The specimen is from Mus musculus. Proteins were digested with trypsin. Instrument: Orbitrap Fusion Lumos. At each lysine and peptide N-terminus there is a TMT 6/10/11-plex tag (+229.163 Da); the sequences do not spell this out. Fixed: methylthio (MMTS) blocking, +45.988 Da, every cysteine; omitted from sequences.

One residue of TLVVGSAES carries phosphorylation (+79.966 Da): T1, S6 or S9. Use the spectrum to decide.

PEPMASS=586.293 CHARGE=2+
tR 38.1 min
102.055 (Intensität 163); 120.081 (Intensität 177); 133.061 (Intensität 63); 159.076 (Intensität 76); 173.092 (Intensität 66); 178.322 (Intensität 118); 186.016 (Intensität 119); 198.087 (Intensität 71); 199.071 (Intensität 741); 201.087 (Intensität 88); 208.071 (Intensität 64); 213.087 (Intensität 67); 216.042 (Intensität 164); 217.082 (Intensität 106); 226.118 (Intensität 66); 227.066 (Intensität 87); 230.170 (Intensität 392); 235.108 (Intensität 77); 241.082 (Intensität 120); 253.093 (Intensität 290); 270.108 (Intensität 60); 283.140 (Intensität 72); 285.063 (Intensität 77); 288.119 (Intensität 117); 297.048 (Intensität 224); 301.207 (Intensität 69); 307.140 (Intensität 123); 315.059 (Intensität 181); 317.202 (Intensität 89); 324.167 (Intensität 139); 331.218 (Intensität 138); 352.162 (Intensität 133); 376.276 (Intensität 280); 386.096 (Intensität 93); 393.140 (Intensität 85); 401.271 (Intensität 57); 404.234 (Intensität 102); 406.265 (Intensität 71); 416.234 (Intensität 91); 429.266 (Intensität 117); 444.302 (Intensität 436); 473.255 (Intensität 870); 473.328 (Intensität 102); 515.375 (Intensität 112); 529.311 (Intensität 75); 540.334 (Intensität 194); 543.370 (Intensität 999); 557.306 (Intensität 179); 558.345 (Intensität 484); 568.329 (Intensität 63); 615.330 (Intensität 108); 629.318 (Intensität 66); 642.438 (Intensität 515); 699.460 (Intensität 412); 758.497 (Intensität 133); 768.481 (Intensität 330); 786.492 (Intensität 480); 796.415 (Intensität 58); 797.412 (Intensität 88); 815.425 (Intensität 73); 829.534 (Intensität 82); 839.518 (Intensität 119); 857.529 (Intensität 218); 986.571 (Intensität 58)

The site turns out to be S9: TLVVGSAES[Phospho]. ion(s): y2 at 315.059, b6 at 786.492 and b7 at 857.529 | fits: S9 | does not fit: S6. What is seen for b3 at 543.370, b4 at 642.438 and b6 at 786.492 fits S9 and does not fit T1.

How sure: 99%
Peaks accounted for:
mz,ion
543.370,b3
642.438,b4
786.492,b6
444.302,b2
699.460,b5
230.170,intact tag
768.481,b6-H2O
297.048,y2-H2O
857.529,b7
315.059,y2
102.055,immonium E
331.218,b1
758.497,a6
186.016,y1
839.518,b7-H2O
288.119,y3-H3PO4
515.375,a3
217.082,y2-H3PO4
386.096,y3
829.534,a7
986.571,b8